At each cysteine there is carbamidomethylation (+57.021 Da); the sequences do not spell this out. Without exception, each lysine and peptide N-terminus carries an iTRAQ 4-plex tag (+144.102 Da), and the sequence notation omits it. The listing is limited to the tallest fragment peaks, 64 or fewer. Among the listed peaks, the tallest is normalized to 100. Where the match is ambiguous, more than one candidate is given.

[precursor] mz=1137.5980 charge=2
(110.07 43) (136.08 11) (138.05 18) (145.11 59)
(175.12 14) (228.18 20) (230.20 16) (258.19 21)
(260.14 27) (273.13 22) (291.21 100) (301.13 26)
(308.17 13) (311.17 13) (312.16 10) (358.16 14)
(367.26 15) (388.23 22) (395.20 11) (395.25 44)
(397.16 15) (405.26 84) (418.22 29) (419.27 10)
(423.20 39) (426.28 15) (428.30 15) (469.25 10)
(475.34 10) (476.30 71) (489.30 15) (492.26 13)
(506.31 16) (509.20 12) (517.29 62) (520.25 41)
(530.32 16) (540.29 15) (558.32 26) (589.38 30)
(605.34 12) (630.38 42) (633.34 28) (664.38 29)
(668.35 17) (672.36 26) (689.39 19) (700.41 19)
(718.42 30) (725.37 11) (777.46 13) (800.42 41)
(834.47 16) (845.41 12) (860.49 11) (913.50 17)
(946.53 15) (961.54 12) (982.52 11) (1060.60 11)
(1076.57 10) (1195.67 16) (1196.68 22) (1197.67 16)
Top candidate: LHYNQLSQAELDELANK
Confidence in the match: 99%
Other candidates: none
PTMs: only the fixed ones; Chemical formula: C94[13C]6H160N26[15N]2O32; Monoisotopic mass: 2273.1895 Da; Bonds covered: 12 of 16; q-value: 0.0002; Source protein: EF-hand domain-containing protein 1 (Efhc1, Q9D9T8); Location: 52-68; Species: Mus musculus; Precursor neutral mass: 2273.181 Da
Fragment assignments: imm. H (110.07), imm. Y (136.08), intact tag (145.11), a1 (230.20), b1 (258.19), internal HY-CO (273.13), y1 (291.21), internal HY (301.13), internal ELD (358.16), a2 (367.26), y2-NH3 (388.23), b2 (395.25), y2 (405.26), y3 (476.30), a3 (530.32), b3 (558.32), y4 (589.38), b4 (672.36), y5-H2O (700.41), y5 (718.42), b5 (800.42), b6 (913.50), y7 (946.53), b7-H2O (982.52)

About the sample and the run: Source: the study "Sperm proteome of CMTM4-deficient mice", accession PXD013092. The origin of the sample is Mus musculus. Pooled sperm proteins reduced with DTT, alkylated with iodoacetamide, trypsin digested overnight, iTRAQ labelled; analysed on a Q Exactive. Experimental condition: material: sperm; itraq mix: Cmtm4 knockout and wild type. Proteins were proteolysed with trypsin. For these measurements the instrument was Q Exactive.